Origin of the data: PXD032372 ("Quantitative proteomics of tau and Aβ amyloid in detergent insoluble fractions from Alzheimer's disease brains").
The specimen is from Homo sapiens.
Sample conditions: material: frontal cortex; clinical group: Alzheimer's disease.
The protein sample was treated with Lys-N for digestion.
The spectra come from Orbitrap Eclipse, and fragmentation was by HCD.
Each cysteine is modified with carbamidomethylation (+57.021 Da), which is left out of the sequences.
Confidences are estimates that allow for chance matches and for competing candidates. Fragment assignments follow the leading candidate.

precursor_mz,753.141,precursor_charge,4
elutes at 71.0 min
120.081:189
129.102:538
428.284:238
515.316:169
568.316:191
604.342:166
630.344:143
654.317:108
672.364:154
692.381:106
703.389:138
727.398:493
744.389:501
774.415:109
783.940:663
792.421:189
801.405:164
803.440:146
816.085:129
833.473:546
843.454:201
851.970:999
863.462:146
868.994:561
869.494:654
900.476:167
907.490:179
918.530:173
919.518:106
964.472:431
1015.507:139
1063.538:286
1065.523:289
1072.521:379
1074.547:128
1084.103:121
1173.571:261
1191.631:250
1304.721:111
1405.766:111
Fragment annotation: 672.36 = y6+; 801.41 = y7+; 964.47 = y8+; 1063.54 = y9+; 1191.63 = y10+; 1304.72 = y11+; 1405.77 = y12+; 703.39 = y12++; 803.44 = y14++; 851.97 = y15++; 568.32 = y15+++; 604.34 = b5+; 792.42 = b7+; 863.46 = b8+; 1065.52 = b10+; 654.32 = b12++; 843.45 = y15-NH3++; 907.49 = y16-NH3++; 774.42 = b7-H2O+; 120.08 = immonium F
Sequence: KSQIFSTASDNQPTVTIKVYEGERPLT, 99%
PTMs: none; Monoisotopic mass: 3008.5455 Da; Cleavages seen: 13 of 26; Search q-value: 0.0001; Protein: Endoplasmic reticulum chaperone BiP (HSPA5, P11021); Precursor neutral mass: 3008.535 Da; Residues the ladder does not order: K1-F5, S6-T7, S9-D10, N11-Q12, T14-V15, G22-T27
Likely also present: KLIIVEGCQRQGAIVAVTGDGVNDSPALK/4 at m/z 752.91, with 428.28 = y4+; 515.32 = y5+; 630.34 = y6+; 744.39 = y7+; 900.48 = y9+; 1015.51 = y10+; 1072.52 = y11+; 1173.57 = y12+